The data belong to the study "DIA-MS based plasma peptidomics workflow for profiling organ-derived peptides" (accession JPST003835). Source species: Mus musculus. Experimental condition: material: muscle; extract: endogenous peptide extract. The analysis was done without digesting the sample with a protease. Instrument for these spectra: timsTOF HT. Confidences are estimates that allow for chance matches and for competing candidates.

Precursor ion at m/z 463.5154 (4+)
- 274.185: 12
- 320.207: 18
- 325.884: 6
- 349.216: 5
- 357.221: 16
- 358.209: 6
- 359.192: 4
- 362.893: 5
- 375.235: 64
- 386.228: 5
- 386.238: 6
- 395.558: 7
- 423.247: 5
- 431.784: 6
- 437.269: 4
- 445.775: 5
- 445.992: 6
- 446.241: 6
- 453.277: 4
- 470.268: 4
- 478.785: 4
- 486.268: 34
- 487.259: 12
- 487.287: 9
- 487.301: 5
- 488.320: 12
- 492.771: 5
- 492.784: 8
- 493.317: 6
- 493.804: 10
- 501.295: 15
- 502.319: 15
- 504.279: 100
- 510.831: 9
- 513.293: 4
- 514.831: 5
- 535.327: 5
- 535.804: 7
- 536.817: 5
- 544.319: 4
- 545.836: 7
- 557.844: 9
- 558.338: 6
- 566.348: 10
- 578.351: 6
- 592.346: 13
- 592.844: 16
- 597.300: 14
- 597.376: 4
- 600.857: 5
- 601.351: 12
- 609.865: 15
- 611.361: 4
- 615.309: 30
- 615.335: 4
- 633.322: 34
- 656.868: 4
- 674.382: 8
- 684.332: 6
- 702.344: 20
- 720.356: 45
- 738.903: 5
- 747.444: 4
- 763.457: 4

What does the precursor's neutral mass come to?
Neutral mass: 1850.032 Da; formula: (m/z − 1.00728) × 4.

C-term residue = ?
Arginine, symbol R.

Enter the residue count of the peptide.
The peptide is 15 residues long.

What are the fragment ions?
y2+ 274.185, y3-H2O+ 357.221, y3-NH3+ 358.209, internal TKE 359.192, y3+ 375.235, internal KEK 386.238, b7-NH3++ 437.269, b7++ 445.775, y4-H2O+ 486.268, y4-NH3+ 487.259, internal KTKE 487.287, b8-H2O++ 493.317, b8-NH3++ 493.804, b8++ 502.319, y4+ 504.279, b9-NH3++ 557.844, b9++ 566.348, b5-H2O+ 597.376, b10-H2O++ 600.857, b10-NH3++ 601.351, b10++ 609.865, y5-H2O+ 615.309, y5+ 633.322, b11++ 674.382, y6-H2O+ 702.344, y6+ 720.356, b12++ 738.903

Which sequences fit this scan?
KKTKEKFLQSEETVR
Certainty: confident, 99%

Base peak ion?
At m/z 504.279 the ion is y4+, which denotes the last 4 residues (ETVR), charge 1+.